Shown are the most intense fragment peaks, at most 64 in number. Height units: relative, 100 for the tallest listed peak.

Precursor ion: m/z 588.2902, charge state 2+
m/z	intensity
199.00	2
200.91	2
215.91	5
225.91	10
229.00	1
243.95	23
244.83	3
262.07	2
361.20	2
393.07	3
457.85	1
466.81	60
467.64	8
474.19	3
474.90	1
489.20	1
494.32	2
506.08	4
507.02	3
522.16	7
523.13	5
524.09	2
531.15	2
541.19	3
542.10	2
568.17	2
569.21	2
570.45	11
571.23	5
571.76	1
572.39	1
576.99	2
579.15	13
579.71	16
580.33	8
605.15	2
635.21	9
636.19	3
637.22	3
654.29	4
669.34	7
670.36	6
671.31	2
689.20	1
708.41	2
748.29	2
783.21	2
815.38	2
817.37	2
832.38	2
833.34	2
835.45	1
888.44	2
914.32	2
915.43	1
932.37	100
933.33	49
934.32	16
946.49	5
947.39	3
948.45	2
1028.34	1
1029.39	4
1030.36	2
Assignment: NEPSILEMSR (confidence 99%)
Chemical formula: C48H82N14O18S
Share of listed intensity explained: 64%
Bond coverage: 6 of 9
Source protein: Apolipoprotein L1 (APOL1, O14791)
Position in protein: 322-331
Species: Homo sapiens
Observed mass: 1174.566 Da
Cleavage: one end was not made by the enzyme
Order not fixed by the main ion series: P3-I5, S9-R10
Peak labels: 215.91 is a2; 225.91 is b2-H2O; 243.95 is b2; 262.07 is y2; 393.07 is y3; 466.81 is y8^2; 522.16 is y4; 531.15 is y9^2; 541.19 is b5; 579.15 is p-H2O^2; 635.21 is y5; 654.29 is b6; 783.21 is b7; 817.37 is y7-H2O; 932.37 is y8; 933.33 is y8+i

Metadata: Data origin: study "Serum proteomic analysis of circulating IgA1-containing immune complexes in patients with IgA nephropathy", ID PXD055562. Organism: Homo sapiens. The protease here was trypsin. The mass spectrometer used for acquisition was LTQ Orbitrap Velos. Low-resolution MS/MS; allow 0.5 m/z on fragment masses.